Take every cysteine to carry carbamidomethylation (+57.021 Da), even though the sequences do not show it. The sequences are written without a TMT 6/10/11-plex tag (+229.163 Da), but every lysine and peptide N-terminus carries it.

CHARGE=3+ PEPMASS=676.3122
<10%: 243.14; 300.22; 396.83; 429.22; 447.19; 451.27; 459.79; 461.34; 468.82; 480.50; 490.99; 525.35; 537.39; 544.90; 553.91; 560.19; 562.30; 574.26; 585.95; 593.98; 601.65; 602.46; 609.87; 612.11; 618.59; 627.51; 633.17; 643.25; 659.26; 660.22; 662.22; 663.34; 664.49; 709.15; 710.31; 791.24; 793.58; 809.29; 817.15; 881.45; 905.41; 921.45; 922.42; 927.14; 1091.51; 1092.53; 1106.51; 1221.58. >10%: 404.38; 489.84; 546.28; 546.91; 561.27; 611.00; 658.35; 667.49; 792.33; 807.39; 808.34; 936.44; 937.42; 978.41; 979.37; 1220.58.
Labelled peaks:
| m/z | ion |
|---|---|
| 451.27 | y3 +FER |
| 710.31 | y5 +VC |
| 807.39 | y6 +P |
| 404.38 | y6^2+ |
| 936.44 | y7 +E |
| 468.82 | y7^2+ |
| 525.35 | y8^2+ +L |
| 1106.51 | y9 +G |
| 553.91 | y9^2+ |
| 663.34 | b3 +CCL |
| 792.33 | b4 +E |
| 921.45 | b5 +E |
| 978.41 | b6 +G |
| 489.84 | b6^2+ |
| 1091.51 | b7 +L |
| 546.28 | b7^2+ |
| 1220.58 | b8 +E |
| 611.00 | b8^2+ |
| 927.14 | b13^2+ |
| 537.39 | b7-H2O^2+ |
| 808.34 | y6 M+1 |
| 922.42 | b5 M+1 |
| 937.42 | y7 M+1 |
| 979.37 | b6 M+1 |
| 1092.53 | b7 M+1 |
| 1221.58 | b8 M+1 |
Ranked matches: {"CCLEEGLEPVCFER": "99%"}
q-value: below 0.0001 | From protein: Flavin-containing monooxygenase 5 (Fmo5, Q8K4C0) | Neutral mass: 2025.915 Da | Order not shown by the fragments: C1-L3, V10-C11, F12-E13

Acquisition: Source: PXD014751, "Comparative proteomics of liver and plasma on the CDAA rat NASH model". Source organism: Rattus norvegicus. Recorded for this sample: strain: Han Wistar (RjHan:WI); time: 12 weeks on diet; diet: CDAA and CSAA animals mixed in one TMT plex. Proteolysis: trypsin. Acquisition details: instrument Orbitrap Fusion Lumos, fragmentation CID. Fragments were measured at unit resolution, so match them within 0.5 m/z.